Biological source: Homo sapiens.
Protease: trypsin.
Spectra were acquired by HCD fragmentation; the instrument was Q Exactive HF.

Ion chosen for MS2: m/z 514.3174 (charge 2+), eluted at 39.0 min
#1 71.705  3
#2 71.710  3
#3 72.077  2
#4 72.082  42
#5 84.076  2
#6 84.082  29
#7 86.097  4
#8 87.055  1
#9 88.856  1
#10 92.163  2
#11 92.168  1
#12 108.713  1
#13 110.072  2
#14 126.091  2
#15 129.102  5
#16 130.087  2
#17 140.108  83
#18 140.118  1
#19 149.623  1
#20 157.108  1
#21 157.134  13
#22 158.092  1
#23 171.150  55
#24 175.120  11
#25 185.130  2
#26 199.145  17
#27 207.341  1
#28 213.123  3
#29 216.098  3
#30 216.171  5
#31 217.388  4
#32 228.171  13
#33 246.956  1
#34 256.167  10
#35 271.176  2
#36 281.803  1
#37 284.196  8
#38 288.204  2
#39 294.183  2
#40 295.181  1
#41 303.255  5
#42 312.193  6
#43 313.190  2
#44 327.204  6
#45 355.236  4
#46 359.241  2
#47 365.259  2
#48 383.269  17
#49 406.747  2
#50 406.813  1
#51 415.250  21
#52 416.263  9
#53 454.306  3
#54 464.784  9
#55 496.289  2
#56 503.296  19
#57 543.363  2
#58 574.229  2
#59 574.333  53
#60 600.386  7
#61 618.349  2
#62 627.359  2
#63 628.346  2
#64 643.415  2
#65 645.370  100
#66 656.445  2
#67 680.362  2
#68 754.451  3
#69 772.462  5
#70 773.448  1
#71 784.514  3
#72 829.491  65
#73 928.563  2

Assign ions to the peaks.
- 175.12: y1 +R
- 288.20: y2 +L
- 359.24: y3 +A
- 416.26: y4 +G
- 503.30: y5 +S
- 574.33: y6 +A
- 645.37: y7 +A
- 829.49: y8 +K[Propionyl]
- 415.25: y8++
- 928.56: y9 +V
- 464.78: y9++
- 199.15: b2 +VV
- 383.27: b3 +K[Propionyl]
- 454.31: b4 +A
- 157.11: y1-H2O
- 158.09: y1-NH3
- 271.18: y2-NH3
- 627.36: y7-H2O
- 628.35: y7-NH3
- 365.26: b3-H2O
- 171.15: a2
- 157.13: int(AL-CO)
- 185.13: int(AL)
- 216.10: int(ASG)
- 228.17: int(K[Propionyl]A-CO)
- 256.17: int(K[Propionyl]A)
- 284.20: int(VK[Propionyl])
- 327.20: int(K[Propionyl]AA)
- 355.24: int(VK[Propionyl]A)
- 72.08: imm. V
- 86.10: imm. L/I

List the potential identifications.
{"VVK[Propionyl]AASGALR": 0.90}

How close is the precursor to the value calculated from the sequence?
The error is +1.6 ppm relative to the theoretical m/z of 514.3166.